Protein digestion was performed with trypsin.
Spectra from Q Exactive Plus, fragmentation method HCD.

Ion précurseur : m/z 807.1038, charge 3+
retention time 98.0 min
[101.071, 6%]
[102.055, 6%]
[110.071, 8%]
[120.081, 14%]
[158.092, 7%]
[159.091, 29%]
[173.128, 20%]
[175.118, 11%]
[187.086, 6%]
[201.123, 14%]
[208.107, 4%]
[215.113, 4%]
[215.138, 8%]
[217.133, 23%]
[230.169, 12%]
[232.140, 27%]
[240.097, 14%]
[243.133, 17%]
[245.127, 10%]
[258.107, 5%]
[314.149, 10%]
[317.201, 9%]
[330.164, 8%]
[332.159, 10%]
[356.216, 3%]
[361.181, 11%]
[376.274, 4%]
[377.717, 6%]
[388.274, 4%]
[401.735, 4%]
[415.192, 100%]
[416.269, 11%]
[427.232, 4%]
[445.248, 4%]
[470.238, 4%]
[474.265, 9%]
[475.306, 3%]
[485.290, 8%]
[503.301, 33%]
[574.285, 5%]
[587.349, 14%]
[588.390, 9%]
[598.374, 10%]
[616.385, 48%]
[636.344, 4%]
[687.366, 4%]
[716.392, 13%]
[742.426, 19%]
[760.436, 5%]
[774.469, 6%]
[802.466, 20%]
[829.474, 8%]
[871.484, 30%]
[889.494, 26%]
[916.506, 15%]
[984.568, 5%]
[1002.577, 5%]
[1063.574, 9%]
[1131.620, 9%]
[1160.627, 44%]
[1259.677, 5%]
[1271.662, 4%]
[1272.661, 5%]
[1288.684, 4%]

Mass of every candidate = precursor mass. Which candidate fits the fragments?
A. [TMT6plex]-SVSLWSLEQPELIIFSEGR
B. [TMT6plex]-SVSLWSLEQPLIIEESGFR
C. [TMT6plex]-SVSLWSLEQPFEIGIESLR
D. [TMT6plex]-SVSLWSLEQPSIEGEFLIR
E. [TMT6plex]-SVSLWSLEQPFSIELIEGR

Answer E: [TMT6plex]-SVSLWSLEQPFSIELIEGR.

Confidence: very strong, 99%
Peaks accounted for:
175.118 → y1
232.140 → y2
361.181 → y3
474.265 → y4
587.349 → y5
716.392 → y6
829.474 → y7
916.506 → y8
1063.574 → y9
1160.627 → y10
1288.684 → y11
317.201 → b1
416.269 → b2
503.301 → b3
616.385 → b4
802.466 → b5
889.494 → b6
1002.577 → b7
1131.620 → b8
1259.677 → b9
158.092 → y1-NH3
215.113 → y2-NH3
1271.662 → y11-NH3
485.290 → b3-H2O
598.374 → b4-H2O
871.484 → b6-H2O
984.568 → b7-H2O
388.274 → a2
475.306 → a3
588.390 → a4
774.469 → a5
173.128 → internal-SL-CO
201.123 → internal-SL
215.138 → internal-LE-CO
217.133 → internal-PF-CO
240.097 → internal-EQ-H2O
243.133 → internal-LE
245.127 → internal-PF
258.107 → internal-EQ
314.149 → internal-PFS-H2O
330.164 → internal-SLE
332.159 → internal-PFS
356.216 → internal-IEL
574.285 → internal-PFSIE
687.366 → internal-PFSIEL
101.071 → Imm-Q
102.055 → Imm-E
120.081 → Imm-F
159.091 → Imm-W
230.169 → intact tag
1272.661 → y11-NH3 13C